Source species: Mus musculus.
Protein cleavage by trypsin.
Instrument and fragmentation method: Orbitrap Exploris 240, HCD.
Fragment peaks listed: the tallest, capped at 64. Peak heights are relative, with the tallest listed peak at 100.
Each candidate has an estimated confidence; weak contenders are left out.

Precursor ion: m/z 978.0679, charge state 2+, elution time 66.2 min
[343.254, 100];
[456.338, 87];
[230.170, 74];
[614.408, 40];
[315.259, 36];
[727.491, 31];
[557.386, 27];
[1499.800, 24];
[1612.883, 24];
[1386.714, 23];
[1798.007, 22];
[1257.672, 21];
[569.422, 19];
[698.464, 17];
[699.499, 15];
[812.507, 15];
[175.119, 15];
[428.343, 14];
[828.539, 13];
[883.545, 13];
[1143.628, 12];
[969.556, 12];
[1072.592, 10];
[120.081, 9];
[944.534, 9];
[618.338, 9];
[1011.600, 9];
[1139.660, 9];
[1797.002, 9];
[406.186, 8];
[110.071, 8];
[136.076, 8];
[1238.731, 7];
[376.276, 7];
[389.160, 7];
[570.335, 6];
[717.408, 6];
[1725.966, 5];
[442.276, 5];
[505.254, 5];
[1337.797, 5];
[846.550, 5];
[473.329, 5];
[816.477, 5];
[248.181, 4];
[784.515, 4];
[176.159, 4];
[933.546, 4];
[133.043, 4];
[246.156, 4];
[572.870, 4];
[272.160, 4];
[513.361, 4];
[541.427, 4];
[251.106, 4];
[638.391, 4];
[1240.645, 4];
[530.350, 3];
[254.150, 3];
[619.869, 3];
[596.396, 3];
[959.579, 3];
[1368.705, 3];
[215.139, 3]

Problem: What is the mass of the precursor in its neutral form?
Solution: 1954.121 Da; that is (m/z − 1.00728) times 2.

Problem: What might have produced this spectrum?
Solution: [+229.1629]-LLLENAQQVVLVC[+57.0215]AR
Est. probability: 99%

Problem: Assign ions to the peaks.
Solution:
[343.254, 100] b1;
[456.338, 87] b2;
[230.170, 74] tag ion;
[614.408, 40] none;
[315.259, 36] a1;
[727.491, 31] none;
[557.386, 27] none;
[1499.800, 24] y13;
[1612.883, 24] y14;
[1386.714, 23] y12;
[1798.007, 22] none;
[1257.672, 21] y11;
[569.422, 19] b3;
[698.464, 17] b4;
[699.499, 15] none;
[812.507, 15] b5;
[175.119, 15] y1;
[428.343, 14] a2;
[828.539, 13] none;
[883.545, 13] b6;
[1143.628, 12] y10;
[969.556, 12] precursor-NH3²⁺;
[1072.592, 10] y9;
[120.081, 9] none;
[944.534, 9] y8;
[618.338, 9] y5;
[1011.600, 9] b7;
[1139.660, 9] b8;
[1797.002, 9] none;
[406.186, 8] y3;
[110.071, 8] none;
[136.076, 8] none;
[1238.731, 7] b9;
[376.276, 7] none;
[389.160, 7] y3-NH3;
[570.335, 6] none;
[717.408, 6] y6;
[1725.966, 5] none;
[442.276, 5] none;
[505.254, 5] y4;
[1337.797, 5] b10;
[846.550, 5] none;
[473.329, 5] none;
[816.477, 5] y7;
[248.181, 4] none;
[784.515, 4] a5;
[176.159, 4] none;
[933.546, 4] none;
[133.043, 4] Imm-C(cam);
[246.156, 4] y2;
[572.870, 4] none;
[272.160, 4] none;
[513.361, 4] none;
[541.427, 4] a3;
[251.106, 4] none;
[638.391, 4] none;
[1240.645, 4] y11-NH3;
[530.350, 3] none;
[254.150, 3] none;
[619.869, 3] none;
[596.396, 3] none;
[959.579, 3] none;
[1368.705, 3] y12-H2O;
[215.139, 3] none

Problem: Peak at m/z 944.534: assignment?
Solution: The peak at m/z 944.534 is the ion y8, which here means the last 8 residues (QVVLVCAR), charge 1+.

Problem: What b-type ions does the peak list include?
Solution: b1, b2, b3, b4, b5, b6, b7, b8, b9 and b10.

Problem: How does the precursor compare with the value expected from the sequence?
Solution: From the calculated m/z, 978.0691, an error of -1.2 ppm follows.